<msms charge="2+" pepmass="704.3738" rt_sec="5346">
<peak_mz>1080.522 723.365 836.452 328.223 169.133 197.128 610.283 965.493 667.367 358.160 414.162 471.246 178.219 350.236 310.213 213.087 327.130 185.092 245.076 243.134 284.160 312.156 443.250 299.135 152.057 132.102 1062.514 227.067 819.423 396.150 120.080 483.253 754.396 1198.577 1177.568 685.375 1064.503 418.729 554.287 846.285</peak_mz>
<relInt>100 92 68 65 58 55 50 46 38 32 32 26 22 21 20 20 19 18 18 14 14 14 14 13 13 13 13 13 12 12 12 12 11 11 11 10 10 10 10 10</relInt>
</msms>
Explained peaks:
- y1+, 132.102
- y3+, 328.223
- y4+, 443.250
- y6+, 685.375
- b2+, 213.087
- b3+, 327.130
- b4+, 414.162
- b6+, 610.283
- b7+, 723.365
- b8+, 836.452
- b9+, 965.493
- b10+, 1080.522
- b11+, 1177.568
- y3-H2O+, 310.213
- y5-H2O+, 554.287
- y6-H2O+, 667.367
- b4-H2O+, 396.150
- b8-NH3+, 819.423
- b10-H2O+, 1062.514
- a2+, 185.092
- a3+, 299.135
- internal-PV-CO, 169.133
- internal-PV, 197.128
- internal-ED-H2O, 227.067
- internal-LE, 243.134
- internal-ED, 245.076
- internal-SPV, 284.160
- internal-DPV, 312.156
- internal-LED, 358.160
- internal-LLED, 471.246
Candidate sequences:
- DPNSPVLLEDPVL - confident
Elemental formula: C63H102N14O22
Share of listed intensity explained: 88%
Bond coverage: 10 of 12
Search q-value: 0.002
Residues the ladder does not order: D1-P2, P5-V6

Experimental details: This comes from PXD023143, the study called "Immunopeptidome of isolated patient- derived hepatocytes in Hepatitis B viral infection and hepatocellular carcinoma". Organism: Homo sapiens. Sample conditions: extract: HLA-I bound peptides (immunoprecipitation). These peptides were analyzed without prior protease digestion. Instrument used: Orbitrap Fusion Lumos. Fragmentation used: HCD.